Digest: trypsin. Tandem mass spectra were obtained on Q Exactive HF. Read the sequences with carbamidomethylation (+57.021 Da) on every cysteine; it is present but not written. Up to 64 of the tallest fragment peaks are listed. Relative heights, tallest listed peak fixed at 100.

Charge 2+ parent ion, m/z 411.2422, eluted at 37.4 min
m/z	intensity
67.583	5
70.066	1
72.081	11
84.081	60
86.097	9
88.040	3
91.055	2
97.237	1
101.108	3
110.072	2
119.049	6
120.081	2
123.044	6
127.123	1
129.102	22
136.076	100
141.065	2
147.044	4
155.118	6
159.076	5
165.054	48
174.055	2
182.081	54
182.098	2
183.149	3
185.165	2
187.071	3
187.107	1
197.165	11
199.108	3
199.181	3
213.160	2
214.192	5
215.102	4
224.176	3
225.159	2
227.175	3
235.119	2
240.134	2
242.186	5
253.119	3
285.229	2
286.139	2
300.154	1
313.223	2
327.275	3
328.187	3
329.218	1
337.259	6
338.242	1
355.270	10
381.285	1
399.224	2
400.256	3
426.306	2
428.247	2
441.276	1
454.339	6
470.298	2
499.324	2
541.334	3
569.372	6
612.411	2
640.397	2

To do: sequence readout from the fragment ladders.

The precursor at m/z 411.2422, charge 2+, has a neutral mass of 820.470 Da.

Beginning at a proton (1.007), read the b ions from the N-terminus:
b2 242.186: +241.179 = a gap that fits K + L/I (order open)
b3 355.270: +113.084 = L/I
b4 454.339: +99.069 = V
b5 569.372: +115.033 = D
b6 640.397: +71.025 = A
From the final b ion to the full peptide (MH+, water subtracted): 163.07 = Y

Putting the steps together: <gap 241.179>LVDAY. This is not a full sequence. L = Leu or Ile.

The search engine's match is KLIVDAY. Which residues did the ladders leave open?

Gap 241.179 -> KL (241.179)
Peptide mass: 820.469 Da (calculated).

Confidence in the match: 95%
Annotation: 72.081 = V immonium; 84.081 = K-NH3 immonium; 86.097 = L/I immonium; 88.040 = D immonium; 101.108 = a1; 136.076 = Y immonium; 159.076 = DA-CO internal; 182.081 = y1; 185.165 = IV-CO internal; 187.071 = DA internal; 187.107 = VD-CO internal; 199.181 = LI-CO internal; 213.160 = IV internal; 214.192 = a2; 215.102 = VD internal; 224.176 = b2-H2O; 225.159 = b2-NH3; 227.175 = LI internal; 242.186 = b2; 253.119 = y2; 286.139 = VDA internal; 327.275 = a3; 328.187 = IVD internal; 337.259 = b3-H2O; 338.242 = b3-NH3; 355.270 = b3; 399.224 = IVDA internal; 454.339 = b4; 569.372 = b5; 612.411 = a6; 640.397 = b6